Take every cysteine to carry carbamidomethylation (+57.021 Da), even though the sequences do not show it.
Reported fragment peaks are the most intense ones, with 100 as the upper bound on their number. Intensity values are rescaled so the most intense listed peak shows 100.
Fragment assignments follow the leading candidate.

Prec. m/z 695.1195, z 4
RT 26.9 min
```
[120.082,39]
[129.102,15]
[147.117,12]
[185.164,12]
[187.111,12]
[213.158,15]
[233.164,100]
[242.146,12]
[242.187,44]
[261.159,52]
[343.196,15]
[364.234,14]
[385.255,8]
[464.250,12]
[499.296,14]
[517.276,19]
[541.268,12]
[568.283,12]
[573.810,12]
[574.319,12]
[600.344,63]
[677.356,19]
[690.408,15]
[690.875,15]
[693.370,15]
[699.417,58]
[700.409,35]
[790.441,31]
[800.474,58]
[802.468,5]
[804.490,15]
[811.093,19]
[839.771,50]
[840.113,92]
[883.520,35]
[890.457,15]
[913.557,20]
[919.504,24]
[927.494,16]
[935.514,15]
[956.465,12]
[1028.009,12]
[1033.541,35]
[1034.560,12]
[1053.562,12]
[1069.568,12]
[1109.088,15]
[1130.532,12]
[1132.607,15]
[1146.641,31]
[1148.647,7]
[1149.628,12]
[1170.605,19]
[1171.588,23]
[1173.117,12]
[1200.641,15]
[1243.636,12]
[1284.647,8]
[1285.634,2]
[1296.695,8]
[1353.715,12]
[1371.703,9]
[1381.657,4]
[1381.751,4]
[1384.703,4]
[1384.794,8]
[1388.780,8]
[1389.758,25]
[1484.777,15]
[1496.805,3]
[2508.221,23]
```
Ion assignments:
ion	m/z
imm F	120.08
y1-H2O	129.10
a2	233.16
b2	261.16
y4	464.25
y9²⁺	517.28
y10²⁺	573.81
y22³⁺	839.77
y8	919.50
y9	1033.54
y10	1146.64
b11-H2O	1243.64
First choice: FLSSQSDIVRQELQLNDLARPYGK (0.60); else none of these (0.40)

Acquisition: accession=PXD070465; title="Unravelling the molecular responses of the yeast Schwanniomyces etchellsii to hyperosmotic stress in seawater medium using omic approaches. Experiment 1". Recorded for this sample: organism: Schwanniomyces etchellsii; strain: CECT 11406; material: yeast cells. The peptides come from proteins digested with trypsin. Measurements were performed with TripleTOF 6600+ as the instrument.